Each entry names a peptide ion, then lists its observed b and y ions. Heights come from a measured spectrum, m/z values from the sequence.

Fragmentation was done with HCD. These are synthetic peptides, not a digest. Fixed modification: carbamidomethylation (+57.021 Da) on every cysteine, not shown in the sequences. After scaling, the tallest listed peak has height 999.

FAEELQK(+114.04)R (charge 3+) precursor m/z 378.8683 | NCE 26
x=175.119 | RelativeIntensity=579 | assignment=y1
x=219.113 | RelativeIntensity=819 | assignment=b2
x=273.161 | RelativeIntensity=40 | assignment=y3^2
x=329.703 | RelativeIntensity=130 | assignment=y4^2
x=348.155 | RelativeIntensity=260 | assignment=b3
x=394.225 | RelativeIntensity=30 | assignment=y5^2
x=417.257 | RelativeIntensity=899 | assignment=y2
x=458.746 | RelativeIntensity=50 | assignment=y6^2
x=477.198 | RelativeIntensity=340 | assignment=b4
x=494.265 | RelativeIntensity=120 | assignment=y7^2
x=545.315 | RelativeIntensity=999 | assignment=y3
x=590.282 | RelativeIntensity=80 | assignment=b5
x=658.399 | RelativeIntensity=749 | assignment=y4
x=787.442 | RelativeIntensity=549 | assignment=y5
x=916.485 | RelativeIntensity=30 | assignment=y6

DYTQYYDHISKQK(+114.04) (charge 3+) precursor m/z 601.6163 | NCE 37
x=261.156 | RelativeIntensity=669 | assignment=y1
x=279.098 | RelativeIntensity=490 | assignment=b2
x=380.145 | RelativeIntensity=50 | assignment=b3
x=389.214 | RelativeIntensity=280 | assignment=y2
x=427.746 | RelativeIntensity=230 | assignment=y6^2
x=485.259 | RelativeIntensity=120 | assignment=y7^2
x=517.309 | RelativeIntensity=320 | assignment=y3
x=566.791 | RelativeIntensity=120 | assignment=y8^2
x=604.341 | RelativeIntensity=999 | assignment=y4
x=648.323 | RelativeIntensity=230 | assignment=y9^2
x=717.425 | RelativeIntensity=380 | assignment=y5
x=762.876 | RelativeIntensity=80 | assignment=y11^2
x=854.484 | RelativeIntensity=260 | assignment=y6
x=969.511 | RelativeIntensity=220 | assignment=y7
x=1132.575 | RelativeIntensity=130 | assignment=y8
x=1295.638 | RelativeIntensity=110 | assignment=y9

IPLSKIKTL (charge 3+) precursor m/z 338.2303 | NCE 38
x=132.102 | RelativeIntensity=500 | assignment=y1
x=211.144 | RelativeIntensity=838 | assignment=b2
x=233.150 | RelativeIntensity=500 | assignment=y2
x=270.181 | RelativeIntensity=323 | assignment=b5^2
x=345.231 | RelativeIntensity=88 | assignment=y6^2
x=361.245 | RelativeIntensity=999 | assignment=y3
x=474.329 | RelativeIntensity=162 | assignment=y4
x=539.355 | RelativeIntensity=147 | assignment=b5
x=602.424 | RelativeIntensity=132 | assignment=y5
x=689.456 | RelativeIntensity=323 | assignment=y6
x=802.540 | RelativeIntensity=44 | assignment=y7

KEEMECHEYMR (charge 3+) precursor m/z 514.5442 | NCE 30
x=175.119 | RelativeIntensity=140 | assignment=y1
x=258.145 | RelativeIntensity=50 | assignment=b2
x=306.159 | RelativeIntensity=80 | assignment=y2
x=368.166 | RelativeIntensity=240 | assignment=y5^2
x=448.181 | RelativeIntensity=440 | assignment=y6^2
x=469.223 | RelativeIntensity=360 | assignment=y3
x=472.684 | RelativeIntensity=100 | assignment=b7^2
x=512.702 | RelativeIntensity=130 | assignment=y7^2
x=518.228 | RelativeIntensity=20 | assignment=b4
x=537.205 | RelativeIntensity=120 | assignment=b8^2
x=578.223 | RelativeIntensity=360 | assignment=y8^2
x=598.265 | RelativeIntensity=629 | assignment=y4
x=618.737 | RelativeIntensity=50 | assignment=b9^2
x=642.744 | RelativeIntensity=519 | assignment=y9^2
x=647.271 | RelativeIntensity=70 | assignment=b5
x=707.265 | RelativeIntensity=999 | assignment=y10^2
x=735.324 | RelativeIntensity=280 | assignment=y5
x=807.301 | RelativeIntensity=100 | assignment=b6
x=895.355 | RelativeIntensity=230 | assignment=y6
x=1024.397 | RelativeIntensity=160 | assignment=y7
x=1155.438 | RelativeIntensity=80 | assignment=y8

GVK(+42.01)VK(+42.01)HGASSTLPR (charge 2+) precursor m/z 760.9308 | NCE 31
x=175.119 | RelativeIntensity=50 | assignment=y1
x=272.172 | RelativeIntensity=200 | assignment=y2
x=327.203 | RelativeIntensity=789 | assignment=b3
x=426.271 | RelativeIntensity=180 | assignment=b4
x=463.246 | RelativeIntensity=150 | assignment=y9^2
x=548.299 | RelativeIntensity=310 | assignment=y10^2
x=596.377 | RelativeIntensity=150 | assignment=b5
x=597.833 | RelativeIntensity=220 | assignment=y11^2
x=660.367 | RelativeIntensity=50 | assignment=y6
x=682.886 | RelativeIntensity=490 | assignment=y12^2
x=731.405 | RelativeIntensity=140 | assignment=y7
x=733.436 | RelativeIntensity=240 | assignment=b6
x=788.426 | RelativeIntensity=819 | assignment=y8
x=861.494 | RelativeIntensity=50 | assignment=b8
x=925.485 | RelativeIntensity=999 | assignment=y9
x=1095.591 | RelativeIntensity=779 | assignment=y10
x=1194.659 | RelativeIntensity=420 | assignment=y11
x=1364.765 | RelativeIntensity=50 | assignment=y12

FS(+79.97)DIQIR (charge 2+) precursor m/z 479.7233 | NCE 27
x=175.119 | RelativeIntensity=360 | assignment=y1
x=265.176 | RelativeIntensity=70 | assignment=y4^2
x=288.203 | RelativeIntensity=350 | assignment=y2
x=315.074 | RelativeIntensity=120 | assignment=b2
x=416.262 | RelativeIntensity=849 | assignment=y3
x=430.101 | RelativeIntensity=60 | assignment=b3
x=529.346 | RelativeIntensity=999 | assignment=y4
x=644.373 | RelativeIntensity=729 | assignment=y5
x=671.244 | RelativeIntensity=20 | assignment=b5
x=811.371 | RelativeIntensity=430 | assignment=y6